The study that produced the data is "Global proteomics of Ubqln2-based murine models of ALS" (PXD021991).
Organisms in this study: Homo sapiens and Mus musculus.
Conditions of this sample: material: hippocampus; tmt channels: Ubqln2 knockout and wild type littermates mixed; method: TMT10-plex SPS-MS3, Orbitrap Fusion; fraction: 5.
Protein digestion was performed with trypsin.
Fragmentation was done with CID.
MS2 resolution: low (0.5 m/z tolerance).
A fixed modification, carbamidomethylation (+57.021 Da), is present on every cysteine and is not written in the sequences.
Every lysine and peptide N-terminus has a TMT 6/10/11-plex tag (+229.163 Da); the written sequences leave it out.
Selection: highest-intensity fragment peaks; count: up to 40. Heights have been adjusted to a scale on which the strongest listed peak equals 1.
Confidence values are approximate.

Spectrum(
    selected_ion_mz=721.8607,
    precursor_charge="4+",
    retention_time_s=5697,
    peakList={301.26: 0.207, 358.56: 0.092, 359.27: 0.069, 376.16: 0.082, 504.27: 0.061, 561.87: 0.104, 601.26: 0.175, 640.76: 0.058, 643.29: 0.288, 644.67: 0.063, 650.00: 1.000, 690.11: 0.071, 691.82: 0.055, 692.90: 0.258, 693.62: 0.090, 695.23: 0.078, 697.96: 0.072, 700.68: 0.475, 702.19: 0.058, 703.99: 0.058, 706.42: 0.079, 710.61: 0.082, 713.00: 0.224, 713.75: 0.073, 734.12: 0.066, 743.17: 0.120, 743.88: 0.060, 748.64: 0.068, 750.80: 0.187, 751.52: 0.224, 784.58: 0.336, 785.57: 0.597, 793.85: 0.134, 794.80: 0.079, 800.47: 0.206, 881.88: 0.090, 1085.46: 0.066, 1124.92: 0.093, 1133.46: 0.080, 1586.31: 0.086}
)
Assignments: y1 +K 376.16; y2 +Q 504.27; y3 +P 601.26; y3^2 301.26; y4^2 +D 358.56; y10^2 650.00; y11^2 +T 700.68; y12^2 +T 750.80; y13^2 +V 800.47; y14^2 +Y 881.88; b4 702.19; b7^2 +QEY 561.87; b8^2 +Y 643.29; b9^2 +V 692.90; b10^2 +T 743.17; b11^2 +T 793.85; b17^2 1085.46; y10-18^2 640.76; b10-18^2 734.12; b11-18^2 784.58; b18-18^2 1133.46
Suggested sequence: TQDQQEYYVTTPGAEVEDPQK
Match confidence: 0.99
Formula: C120[13C]8H196N28[15N]2O45; Monoisotopic mass: 2883.4180 Da; Precursor mass error: -1.5 ppm; Share of listed intensity explained: 65%; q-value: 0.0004; Protein match: Ankyrin-2 (Ank2, Q8C8R3); Position in protein: 3708-3728; Observed mass: 2883.414 Da; Stretches of unproven order: T1-Q4, Q5-Y7, P12-E17